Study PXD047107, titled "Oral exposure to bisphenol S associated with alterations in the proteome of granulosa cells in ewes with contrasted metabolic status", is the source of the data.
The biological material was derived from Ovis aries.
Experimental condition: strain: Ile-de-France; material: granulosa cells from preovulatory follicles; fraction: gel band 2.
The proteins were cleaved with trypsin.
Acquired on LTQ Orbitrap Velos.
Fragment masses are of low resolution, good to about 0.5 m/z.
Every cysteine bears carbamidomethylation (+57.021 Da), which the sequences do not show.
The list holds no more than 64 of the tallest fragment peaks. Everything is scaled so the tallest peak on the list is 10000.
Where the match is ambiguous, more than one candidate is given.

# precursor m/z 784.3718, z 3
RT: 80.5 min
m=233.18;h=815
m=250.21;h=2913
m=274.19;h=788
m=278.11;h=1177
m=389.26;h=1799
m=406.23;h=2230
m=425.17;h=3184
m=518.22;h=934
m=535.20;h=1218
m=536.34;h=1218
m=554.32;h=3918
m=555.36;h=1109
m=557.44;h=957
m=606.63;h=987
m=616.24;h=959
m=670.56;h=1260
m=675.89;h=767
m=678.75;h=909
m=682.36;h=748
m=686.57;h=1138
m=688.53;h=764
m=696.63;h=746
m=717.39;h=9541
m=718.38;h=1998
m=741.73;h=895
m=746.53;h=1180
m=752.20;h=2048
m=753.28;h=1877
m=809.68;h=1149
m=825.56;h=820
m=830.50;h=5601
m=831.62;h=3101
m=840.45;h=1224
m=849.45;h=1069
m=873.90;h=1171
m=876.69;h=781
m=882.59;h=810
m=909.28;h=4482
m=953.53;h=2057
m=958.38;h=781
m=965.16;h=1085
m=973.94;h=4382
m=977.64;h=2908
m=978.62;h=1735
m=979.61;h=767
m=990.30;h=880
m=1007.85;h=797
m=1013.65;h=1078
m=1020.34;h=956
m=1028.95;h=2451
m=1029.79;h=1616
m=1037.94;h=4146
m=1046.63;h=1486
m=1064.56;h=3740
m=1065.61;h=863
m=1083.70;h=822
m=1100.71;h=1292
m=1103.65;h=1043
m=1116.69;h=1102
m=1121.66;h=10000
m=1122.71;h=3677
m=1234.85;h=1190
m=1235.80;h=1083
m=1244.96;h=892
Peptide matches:
  NYQEAKDVFLGSFLYEYSR plus a sodium ion in place of a proton (+21.982 Da), site not determined [0.90]
Ion assignments: a2 at 250.21, b2 at 278.11, b3-NH3 at 389.26, b3 at 406.23, y3 at 425.17, b4-NH3 at 518.22, b4 at 535.20, y4-H2O at 536.34, y4 at 554.32, y4 isotope at 555.36, y11-H2O 2+ at 682.36, y5 at 717.39, y5 isotope at 718.38, y18 3+ at 746.53, y13 2+ at 809.68, y6 at 830.50, y6 isotope at 831.62, y14 2+ at 873.90, y15 2+ at 909.28, b8-NH3 at 953.53, y16 2+ at 973.94, y7 at 977.64, y7 isotope at 978.62, y17 2+ at 1037.94, y8 at 1064.56, y8 isotope at 1065.61, y9 at 1121.66, y9 isotope at 1122.71